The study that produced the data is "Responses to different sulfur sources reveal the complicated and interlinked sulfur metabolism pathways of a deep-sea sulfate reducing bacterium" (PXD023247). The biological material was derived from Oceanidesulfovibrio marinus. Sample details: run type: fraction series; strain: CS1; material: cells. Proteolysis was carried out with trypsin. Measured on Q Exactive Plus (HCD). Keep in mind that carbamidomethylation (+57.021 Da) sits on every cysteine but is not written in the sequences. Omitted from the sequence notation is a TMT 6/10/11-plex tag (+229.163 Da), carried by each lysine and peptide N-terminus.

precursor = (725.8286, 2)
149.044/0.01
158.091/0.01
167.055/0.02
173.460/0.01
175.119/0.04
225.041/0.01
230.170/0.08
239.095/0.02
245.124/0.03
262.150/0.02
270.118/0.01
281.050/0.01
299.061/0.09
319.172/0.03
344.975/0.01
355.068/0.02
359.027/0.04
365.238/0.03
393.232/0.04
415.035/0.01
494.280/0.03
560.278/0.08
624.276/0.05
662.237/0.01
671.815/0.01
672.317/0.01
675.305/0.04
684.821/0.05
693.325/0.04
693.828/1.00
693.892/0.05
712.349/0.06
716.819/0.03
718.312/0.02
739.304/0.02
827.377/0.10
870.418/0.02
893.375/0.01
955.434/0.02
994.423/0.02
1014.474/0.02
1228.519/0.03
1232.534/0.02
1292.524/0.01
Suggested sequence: YTW[Dioxidation]DQSM[Oxidation]SR
How sure: highly likely, 90%
Modified residues: dioxidation on W3 and oxidation on M7; Formula: C58[13C]4H92N15[15N]O22S; Calculated monoisotopic mass: 1449.6397 Da; Share of listed intensity explained: 74%; Bond coverage: 7 of 8; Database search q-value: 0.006; Residues whose order the peaks leave open: S6-M7
Peak annotations:
149.044/0.01 (none)
158.091/0.01 (y1-NH3)
167.055/0.02 (none)
173.460/0.01 (none)
175.119/0.04 (y1)
225.041/0.01 (none)
230.170/0.08 (cleaved tag)
239.095/0.02 (none)
245.124/0.03 (y2-NH3)
262.150/0.02 (y2)
270.118/0.01 (none)
281.050/0.01 (none)
299.061/0.09 (none)
319.172/0.03 (none)
344.975/0.01 (none)
355.068/0.02 (none)
359.027/0.04 (none)
365.238/0.03 (a1)
393.232/0.04 (b1)
415.035/0.01 (none)
494.280/0.03 (b2)
560.278/0.08 (y5-CH4SO)
624.276/0.05 (y5)
662.237/0.01 (none)
671.815/0.01 (none)
672.317/0.01 (none)
675.305/0.04 (y6-CH4SO)
684.821/0.05 (none)
693.325/0.04 (none)
693.828/1.00 (parent-CH4SO++)
693.892/0.05 (none)
712.349/0.06 (b3)
716.819/0.03 (parent-H2O++)
718.312/0.02 (none)
739.304/0.02 (y6)
827.377/0.10 (b4)
870.418/0.02 (none)
893.375/0.01 (y7-CH4SO)
955.434/0.02 (b5)
994.423/0.02 (y8-CH4SO)
1014.474/0.02 (none)
1228.519/0.03 (none)
1232.534/0.02 (none)
1292.524/0.01 (none)